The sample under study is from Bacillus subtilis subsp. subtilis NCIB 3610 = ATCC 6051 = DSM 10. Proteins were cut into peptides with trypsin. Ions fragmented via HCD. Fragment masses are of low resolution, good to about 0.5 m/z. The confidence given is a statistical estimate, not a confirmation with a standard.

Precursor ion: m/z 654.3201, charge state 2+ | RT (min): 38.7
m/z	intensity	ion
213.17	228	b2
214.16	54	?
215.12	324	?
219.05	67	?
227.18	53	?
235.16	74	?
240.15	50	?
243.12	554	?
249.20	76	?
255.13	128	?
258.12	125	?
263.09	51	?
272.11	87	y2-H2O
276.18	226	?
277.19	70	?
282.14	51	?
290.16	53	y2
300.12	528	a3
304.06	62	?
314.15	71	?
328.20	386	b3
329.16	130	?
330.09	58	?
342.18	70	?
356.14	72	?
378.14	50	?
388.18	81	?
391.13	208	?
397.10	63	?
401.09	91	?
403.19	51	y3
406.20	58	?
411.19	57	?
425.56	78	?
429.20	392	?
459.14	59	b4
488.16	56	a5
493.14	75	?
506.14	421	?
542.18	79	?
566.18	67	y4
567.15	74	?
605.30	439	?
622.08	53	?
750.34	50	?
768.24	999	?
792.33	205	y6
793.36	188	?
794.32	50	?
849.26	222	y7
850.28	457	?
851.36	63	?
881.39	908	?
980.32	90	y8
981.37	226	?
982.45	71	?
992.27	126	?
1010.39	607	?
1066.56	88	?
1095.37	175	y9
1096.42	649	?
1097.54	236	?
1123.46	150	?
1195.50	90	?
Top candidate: LVDMGPEYLDR (prob. 99%)
Calculated mass: 1306.6227 Da
Mass error: +2.2 ppm
Explained intensity: 19%
Backbone bonds with an ion: 7 of 10
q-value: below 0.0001
Source protein: Glycine betaine/carnitine/choline transport ATP-binding protein OpuCA (opuCA, O34992)
Protein's organism: Bacillus subtilis
Observed mass: 1306.626 Da